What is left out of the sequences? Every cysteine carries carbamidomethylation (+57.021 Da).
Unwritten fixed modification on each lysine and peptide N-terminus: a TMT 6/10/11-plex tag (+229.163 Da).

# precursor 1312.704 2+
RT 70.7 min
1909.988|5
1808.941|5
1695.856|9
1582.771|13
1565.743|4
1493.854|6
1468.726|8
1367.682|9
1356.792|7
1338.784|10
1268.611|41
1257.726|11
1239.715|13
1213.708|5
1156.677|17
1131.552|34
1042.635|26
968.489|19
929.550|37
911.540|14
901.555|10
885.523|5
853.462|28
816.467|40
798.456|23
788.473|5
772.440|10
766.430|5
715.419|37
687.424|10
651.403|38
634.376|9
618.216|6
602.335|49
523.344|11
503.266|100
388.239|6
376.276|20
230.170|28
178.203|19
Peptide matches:
#1 GTDVITLLNTVHYDSDQFK (confident)
Chemical formula: C112[13C]8H188N26[15N]2O37
Share of listed intensity explained: 94%
Bond coverage: 17 of 18
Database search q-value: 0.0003
From protein: Cytochrome P450 2F2 (Cyp2f2, P33267)
Organism: Mus musculus
Observed mass: 2623.393 Da
Residues whose order the peaks leave open: G1-T2
Identified fragments:
y1: 376.276
y2: 523.344
y3: 651.403
y4: 766.430
y5: 853.462
y6: 968.489
y7: 1131.552
y8: 1268.611
y9: 1367.682
y10: 1468.726
y11: 1582.771
y12: 1695.856
y13: 1808.941
y14: 1909.988
b2: 388.239
b3: 503.266
b4: 602.335
b5: 715.419
b6: 816.467
b7: 929.550
b8: 1042.635
b9: 1156.677
b10: 1257.726
b11: 1356.792
b12: 1493.854
y3-17: 634.376
y11-17: 1565.743
b6-18: 798.456
b7-18: 911.540
b10-18: 1239.715
b11-18: 1338.784
a5: 687.424
a6: 788.473
a7: 901.555
tag ion: 230.170

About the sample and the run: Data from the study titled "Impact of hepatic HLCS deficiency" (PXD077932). Organism of origin: Mus musculus. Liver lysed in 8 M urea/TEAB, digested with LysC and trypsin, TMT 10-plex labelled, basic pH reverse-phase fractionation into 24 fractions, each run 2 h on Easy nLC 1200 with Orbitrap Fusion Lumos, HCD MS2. Digestion enzyme: trypsin. Acquisition details: instrument Orbitrap Fusion Lumos, fragmentation HCD.